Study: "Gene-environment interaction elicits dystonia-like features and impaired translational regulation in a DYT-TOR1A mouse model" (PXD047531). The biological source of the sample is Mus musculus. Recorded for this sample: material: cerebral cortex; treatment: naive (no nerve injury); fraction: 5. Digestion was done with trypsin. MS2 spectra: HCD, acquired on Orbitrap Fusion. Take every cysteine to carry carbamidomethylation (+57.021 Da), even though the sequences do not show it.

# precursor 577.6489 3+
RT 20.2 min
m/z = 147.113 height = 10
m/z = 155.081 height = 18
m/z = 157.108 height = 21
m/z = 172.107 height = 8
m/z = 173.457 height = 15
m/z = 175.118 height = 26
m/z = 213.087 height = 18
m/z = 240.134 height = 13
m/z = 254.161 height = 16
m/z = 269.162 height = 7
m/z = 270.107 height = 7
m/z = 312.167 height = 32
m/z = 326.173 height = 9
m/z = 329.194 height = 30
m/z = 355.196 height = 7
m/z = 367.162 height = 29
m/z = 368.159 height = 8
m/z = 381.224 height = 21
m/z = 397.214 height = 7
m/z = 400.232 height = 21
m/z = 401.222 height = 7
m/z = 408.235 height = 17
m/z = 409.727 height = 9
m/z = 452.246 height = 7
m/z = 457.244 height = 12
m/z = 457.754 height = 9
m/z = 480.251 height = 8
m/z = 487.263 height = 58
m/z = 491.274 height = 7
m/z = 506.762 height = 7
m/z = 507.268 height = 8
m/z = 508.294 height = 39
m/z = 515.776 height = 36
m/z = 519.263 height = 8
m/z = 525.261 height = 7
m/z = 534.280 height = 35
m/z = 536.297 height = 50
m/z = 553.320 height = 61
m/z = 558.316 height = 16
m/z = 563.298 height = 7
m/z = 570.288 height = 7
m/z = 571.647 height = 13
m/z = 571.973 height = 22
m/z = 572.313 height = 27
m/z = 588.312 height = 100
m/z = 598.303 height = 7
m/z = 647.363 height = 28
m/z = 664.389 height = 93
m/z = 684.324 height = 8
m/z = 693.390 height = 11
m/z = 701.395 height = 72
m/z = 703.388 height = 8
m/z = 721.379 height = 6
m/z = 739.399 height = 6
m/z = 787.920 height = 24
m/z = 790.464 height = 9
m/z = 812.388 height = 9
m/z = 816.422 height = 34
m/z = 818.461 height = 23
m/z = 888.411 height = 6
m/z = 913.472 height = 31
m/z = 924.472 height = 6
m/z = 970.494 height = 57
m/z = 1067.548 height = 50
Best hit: RPPGQKPGPDLTSAPGR, firm
Modified residues: none; Explained intensity: 77%; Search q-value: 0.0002; From protein: Rabphilin-3A (Rph3a, P47708); Protein positions: 207-223; Taxon: Mus musculus; Precursor neutral mass: 1729.925 Da; Stretches of unproven order: P3-G4, P15-G16
Peak labels:
y6	588.31
b6	664.39
y7	701.40
y5	487.26
y10	970.49
y11	1067.55
b5	536.30
b10^2	515.78
y11^2	534.28
y8	816.42
y3-17	312.17
y9	913.47
y3	329.19
PGPD internal	367.16
b6-17	647.36
b11^2	572.31
y1	175.12
y16^2	787.92
b8	818.46
precursor-17^3	571.97
y1-18	157.11
y4	400.23
b7^2	381.22
PG internal	155.08
PD internal	213.09
b4	408.24
b2	254.16
precursor-18^3	571.65
y9^2	457.24
a8	790.46
PDL internal	326.17
b10-17^2	507.27
b5-17	519.26
GPD internal	270.11
b10-18^2	506.76
b8-17^2	401.22
y15^2	739.40